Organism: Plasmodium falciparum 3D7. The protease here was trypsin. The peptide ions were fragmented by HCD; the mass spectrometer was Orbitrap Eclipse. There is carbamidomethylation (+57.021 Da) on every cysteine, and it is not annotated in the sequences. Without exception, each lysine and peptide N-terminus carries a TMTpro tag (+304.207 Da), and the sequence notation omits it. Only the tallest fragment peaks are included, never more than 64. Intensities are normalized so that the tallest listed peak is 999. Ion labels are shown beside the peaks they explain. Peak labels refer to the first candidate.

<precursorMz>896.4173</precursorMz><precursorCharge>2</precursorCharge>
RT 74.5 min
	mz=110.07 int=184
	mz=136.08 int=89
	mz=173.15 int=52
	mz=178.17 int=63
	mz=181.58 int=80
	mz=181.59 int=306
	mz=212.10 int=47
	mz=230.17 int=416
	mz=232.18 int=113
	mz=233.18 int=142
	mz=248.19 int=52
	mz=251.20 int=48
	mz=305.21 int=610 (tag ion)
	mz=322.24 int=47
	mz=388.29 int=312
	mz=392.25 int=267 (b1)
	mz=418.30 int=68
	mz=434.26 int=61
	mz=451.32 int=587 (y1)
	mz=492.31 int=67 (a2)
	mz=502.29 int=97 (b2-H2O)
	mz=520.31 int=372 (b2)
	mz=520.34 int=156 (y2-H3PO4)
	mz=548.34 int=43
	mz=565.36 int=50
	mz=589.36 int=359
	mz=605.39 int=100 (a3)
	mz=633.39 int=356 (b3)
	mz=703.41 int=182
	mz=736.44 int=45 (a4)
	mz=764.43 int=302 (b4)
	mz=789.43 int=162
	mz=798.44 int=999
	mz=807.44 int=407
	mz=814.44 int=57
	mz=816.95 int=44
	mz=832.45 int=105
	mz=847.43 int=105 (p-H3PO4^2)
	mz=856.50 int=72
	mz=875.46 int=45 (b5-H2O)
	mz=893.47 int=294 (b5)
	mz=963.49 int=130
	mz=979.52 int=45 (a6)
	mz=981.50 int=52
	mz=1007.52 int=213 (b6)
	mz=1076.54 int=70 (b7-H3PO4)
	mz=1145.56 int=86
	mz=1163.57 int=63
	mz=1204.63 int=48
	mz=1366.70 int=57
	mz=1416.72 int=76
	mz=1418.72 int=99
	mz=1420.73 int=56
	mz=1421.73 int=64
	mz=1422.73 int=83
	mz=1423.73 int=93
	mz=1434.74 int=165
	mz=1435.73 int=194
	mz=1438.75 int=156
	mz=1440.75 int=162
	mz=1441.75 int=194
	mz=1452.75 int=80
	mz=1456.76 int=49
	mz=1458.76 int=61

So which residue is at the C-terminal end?
Lysine (K).

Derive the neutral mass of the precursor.
Result 1790.820 Da; calc: (m/z − 1.00728) × 2.

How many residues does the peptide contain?
It has 9 residues.

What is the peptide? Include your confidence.
SQLMENS(+79.97)S(+79.97)K
Assignment confidence: 0.99

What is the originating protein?
GYF domain-containing protein (PF3D7_0604500, C6KSP3), residues 2459 to 2467.

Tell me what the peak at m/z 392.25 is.
The peak at m/z 392.25 belongs to b1, i.e. the first residue (S), charge 1+.

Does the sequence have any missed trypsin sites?
No, none.

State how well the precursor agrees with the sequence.
Calculation gives m/z 896.4159, hence an error of +1.6 ppm.